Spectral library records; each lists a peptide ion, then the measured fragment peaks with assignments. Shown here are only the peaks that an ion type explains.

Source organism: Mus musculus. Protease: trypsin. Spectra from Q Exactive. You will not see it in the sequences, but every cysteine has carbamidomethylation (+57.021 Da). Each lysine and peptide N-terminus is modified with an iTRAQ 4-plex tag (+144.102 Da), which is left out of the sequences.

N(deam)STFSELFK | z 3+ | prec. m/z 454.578
102.055 14 imm. E
120.081 86 imm. F
145.108 29 whole tag
171.076 2 internal ST-18
189.087 5 internal ST
199.071 8 internal SE-18
215.139 3 internal EL-28
217.082 9 internal SE
219.646 2 y2^2+
243.133 2 internal EL
260.136 12 b1
291.215 88 y1
329.159 2 b2-18
347.169 11 b2
420.222 5 a3
421.256 2 y2-17
430.205 22 b3-18
438.283 100 y2
448.216 31 b3
551.368 23 y3
567.289 18 a4
577.270 8 b4-18
595.285 21 b4
654.324 6 a5
662.401 6 y4-18
664.306 35 b5-18
680.406 4 y4
682.316 13 b5
767.445 2 y5
783.365 8 a6
793.348 9 b6-18
811.359 17 b6
Estimated probability: 99%

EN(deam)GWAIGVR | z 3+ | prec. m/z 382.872
112.087 6 imm. R-17
145.108 27 whole tag
158.092 28 y1-17
159.092 80 imm. W
175.119 68 y1
242.150 4 internal AIG
246.157 20 a1
257.161 6 y2-17
274.152 40 b1
274.187 8 y2
314.182 16 y3-17
331.209 100 y3
371.169 5 b2-18
389.178 36 b2
418.206 6 a3
427.266 5 y4-17
444.293 50 y4
446.200 28 b3
515.331 22 y5
604.285 29 a4
632.279 19 b4
703.315 7 b5
Estimated probability: 99%

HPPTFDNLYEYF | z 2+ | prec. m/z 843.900
102.055 2 imm. E
110.071 5 imm. H
120.081 25 imm. F
136.076 100 imm. Y
145.108 10 whole tag
166.086 12 y1
199.107 2 internal PT
254.173 2 a1
265.118 16 internal YE-28
278.149 3 internal PPT-18
282.167 12 b1
293.113 12 internal YE
296.160 5 internal PPT
329.149 9 y2
377.144 2 internal FDN
420.212 17 b6^2+
443.226 5 internal PPTF
461.204 6 internal PTFD
468.225 2 b7-18^2+
468.720 6 b7-17^2+
477.233 30 b7^2+
533.775 7 b8^2+
558.256 21 internal PPTFD
559.312 3 b4-18
575.242 2 internal PTFDN
577.319 3 b4
672.299 31 internal PPTFDN
724.386 2 b5
839.415 11 b6
953.459 35 b7
1038.548 8 a8
1066.543 12 b8
Estimated probability: 99%

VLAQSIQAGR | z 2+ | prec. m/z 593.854
101.071 3 imm. Q
112.087 2 imm. R-17
145.108 37 whole tag
157.108 1 y1-18
158.093 7 y1-17
172.108 3 internal AQ-28
173.129 1 internal SI-28
175.119 15 y1
198.087 2 internal QS-18
200.103 5 internal AQ
201.123 2 internal SI
215.114 4 y2-17
216.098 2 internal QS
216.182 17 a1
232.140 5 y2
242.150 2 internal IQ
244.178 27 b1
269.124 3 internal AQS-18
286.151 5 y3-17
287.135 3 internal AQS
303.177 8 y3
311.171 2 internal QSI-18
313.187 4 internal LAQ
329.181 5 internal QSI
329.267 2 a2
357.262 14 b2
371.204 1 y7-18^2+
400.219 5 internal LAQS
400.304 3 a3
413.226 2 y4-18
414.209 6 y4-17
428.299 16 b3
431.235 7 y4
457.241 2 internal QSIQ
528.364 2 a4
544.321 8 y5
556.358 10 b4
585.343 4 p-17^2+
614.326 1 y6-17
625.380 8 b5-18
631.353 29 y6
643.391 9 b5
738.464 4 b6-18
741.400 4 y7-18
742.385 10 y7-17
756.475 1 b6
759.411 33 y7
812.437 2 y8-18
813.423 3 y8-17
830.448 67 y8
884.541 1 b7
925.524 3 y9-18
926.509 5 y9-17
943.532 100 y9
Estimated probability: 99%

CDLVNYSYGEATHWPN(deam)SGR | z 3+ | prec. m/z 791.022
110.071 42 imm. H
136.076 55 imm. Y
145.109 20 whole tag
158.092 11 y1-17
159.092 8 imm. W
175.119 46 y1
187.071 5 internal GE
232.140 5 y2
239.114 7 internal TH
278.113 6 internal NY
296.150 9 internal HW-28
305.139 7 b1
319.172 100 y3
324.145 6 internal HW
399.163 4 internal WPN(deam)
417.172 8 y4-17
420.167 51 b2
434.199 35 y4
505.256 8 a3
513.241 9 y5-18
514.225 5 y5-17
531.252 58 y5
533.251 47 b3
632.320 37 b4
717.327 9 y6
746.363 46 b5
854.396 7 y7
881.428 4 a6
909.426 14 b6
955.441 4 y8
978.444 14 b7-18
996.459 9 b7
1212.543 5 y11
Estimated probability: 99%

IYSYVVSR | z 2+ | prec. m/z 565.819
112.087 2 imm. R-17
136.076 13 imm. Y
145.108 40 whole tag
158.092 7 y1-17
175.119 29 y1
223.108 3 internal YS-28
230.198 11 a1
245.125 11 y2-17
251.102 6 internal YS
258.193 15 b1
262.151 6 y2
263.139 4 internal YV
344.193 6 y3-17
350.171 10 internal SYV
361.220 5 y3
396.155 10 internal YSY-18
414.166 8 internal YSY
421.257 4 b2
443.260 3 y4-17
449.240 3 internal SYVV
460.288 7 y4
490.278 9 b3-18
508.290 8 b3
513.234 8 internal YSYV
556.815 2 p-18^2+
623.351 13 y5
643.356 5 a4
653.342 14 b4-18
671.354 10 b4
692.374 2 y6-18
710.384 35 y6
770.421 10 b5
855.437 8 y7-18
856.428 4 y7-17
873.447 100 y7
Estimated probability: 99%